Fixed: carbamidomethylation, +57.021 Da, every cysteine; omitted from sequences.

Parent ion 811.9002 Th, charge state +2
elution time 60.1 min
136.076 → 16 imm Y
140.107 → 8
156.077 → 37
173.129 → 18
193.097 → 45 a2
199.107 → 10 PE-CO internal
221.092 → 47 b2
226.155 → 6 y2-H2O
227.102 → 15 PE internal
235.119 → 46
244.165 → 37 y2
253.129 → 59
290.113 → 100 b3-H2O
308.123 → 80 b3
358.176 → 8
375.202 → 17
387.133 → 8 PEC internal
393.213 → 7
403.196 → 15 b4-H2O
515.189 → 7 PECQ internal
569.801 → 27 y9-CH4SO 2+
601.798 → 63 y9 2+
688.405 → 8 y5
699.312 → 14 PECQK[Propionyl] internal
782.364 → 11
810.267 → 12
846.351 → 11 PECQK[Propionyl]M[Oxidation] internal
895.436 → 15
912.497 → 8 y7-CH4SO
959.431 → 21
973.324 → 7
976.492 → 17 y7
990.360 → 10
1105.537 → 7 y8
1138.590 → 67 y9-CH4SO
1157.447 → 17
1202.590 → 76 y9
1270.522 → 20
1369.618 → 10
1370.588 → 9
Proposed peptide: GYSIPECQK[Propionyl]M[Oxidation]LPK [90%]
Mods: propionylation on K9 and oxidation on M10; Elemental formula: C71H115N17O22S2; Neutral mass: 1621.786 Da; Order taken from the database: G1-Y2, C7-Q8, K9-L11, P12-K13

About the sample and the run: Taxon: Mus musculus. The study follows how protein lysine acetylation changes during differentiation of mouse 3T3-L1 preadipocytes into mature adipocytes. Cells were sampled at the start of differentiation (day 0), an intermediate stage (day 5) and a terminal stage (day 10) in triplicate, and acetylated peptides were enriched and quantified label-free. Conditions of this sample: strain: 3T3-L1; material: differentiating adipocyte cells; extract: acetyl-lysine peptide immunoaffinity enrichment. The sample was digested using trypsin. Acquisition instrument: Q Exactive HF.